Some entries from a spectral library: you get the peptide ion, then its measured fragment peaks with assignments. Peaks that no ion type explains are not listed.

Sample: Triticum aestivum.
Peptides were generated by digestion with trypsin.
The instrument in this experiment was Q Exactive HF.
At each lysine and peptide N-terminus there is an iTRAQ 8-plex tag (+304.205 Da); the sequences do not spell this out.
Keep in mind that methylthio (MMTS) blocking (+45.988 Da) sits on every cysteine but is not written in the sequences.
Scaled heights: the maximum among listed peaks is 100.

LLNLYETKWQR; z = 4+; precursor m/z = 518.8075
<pre>
136.075 48 Y immonium
159.091 49 W immonium
175.118 24 y1
200.139 10 int(LN-CO)
228.134 11 int(LN)
305.210 24 cleaved tag
418.293 100 b1
489.254 14 y3
511.805 19 y5²⁺
531.376 32 b2
576.325 28 y6²⁺
645.420 46 b3
657.856 36 y7²⁺
714.401 10 y8²⁺
771.419 10 y9²⁺
</pre>
ID confidence: 99%

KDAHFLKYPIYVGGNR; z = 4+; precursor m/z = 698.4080
<pre>
110.071 40 H immonium
136.075 24 Y immonium
175.118 35 y1
209.102 14 int(AH)
305.208 21 cleaved tag
403.203 26 y4
426.770 71 b2²⁺
462.288 14 b3²⁺
502.270 16 y5
530.815 37 b4²⁺
585.030 21 b7³⁺
604.350 26 b5²⁺
639.382 19 b8³⁺
665.334 36 y6
852.531 13 b2
865.991 17 y12²⁺
875.471 100 y8
970.040 15 y14²⁺
1038.533 43 y9
</pre>
ID confidence: 99%

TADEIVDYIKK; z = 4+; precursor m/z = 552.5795
<pre>
136.075 77 Y immonium
305.209 15 cleaved tag
442.308 30 y2²⁺
451.314 33 y1
498.849 13 y3²⁺
580.379 20 y4²⁺
592.319 48 b3
637.895 31 y5²⁺
687.428 17 y6²⁺
693.366 15 a4
721.362 100 b4
834.445 36 b5
1048.537 16 b7
</pre>
ID confidence: 99%

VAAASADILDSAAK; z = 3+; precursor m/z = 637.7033
<pre>
159.076 6 int(AS)
201.123 6 int(DI-CO)
229.118 5 int(DI)
274.103 10 int(SAD)
305.208 5 cleaved tag
345.140 5 int(ASAD)
404.277 21 b1
451.314 26 y1
475.314 16 b2
522.351 38 y2
546.351 21 b3
593.388 11 y3
617.388 24 b4
680.420 17 y4
686.410 7 b5-H2O
704.420 8 b5
757.446 4 b6-H2O
775.457 5 b6
777.435 4 y5-H2O
795.447 22 y5
890.482 100 b7
908.530 7 y6
1003.567 25 b8
</pre>
ID confidence: 99%

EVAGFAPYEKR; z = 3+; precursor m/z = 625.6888
<pre>
175.118 96 y1
304.214 55 y2²⁺
305.211 45 cleaved tag
434.252 100 b1
498.790 34 y5²⁺
533.320 48 b2
604.355 33 b3
661.377 72 b4
808.443 28 b5
879.479 25 b6
996.570 81 y5
1067.602 23 y6
1271.695 29 y8
1342.742 23 y9
</pre>
ID confidence: 99%

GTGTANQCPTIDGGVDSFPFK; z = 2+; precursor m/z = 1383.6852
<pre>
305.209 11 cleaved tag
362.229 22 b1
427.218 9 int(PTID)
451.314 55 y1
463.278 12 b2
520.297 12 b3
603.333 9 b4-H2O
621.347 19 b4
692.379 12 b5
695.435 100 y3
806.423 32 b6
842.501 14 y4
906.489 11 a7
929.533 27 y5
934.483 49 b7
1083.480 32 b8
1257.669 16 y9
1372.689 14 y10
1509.689 12 b12
1510.685 12 b12 iso1
</pre>
ID confidence: 99%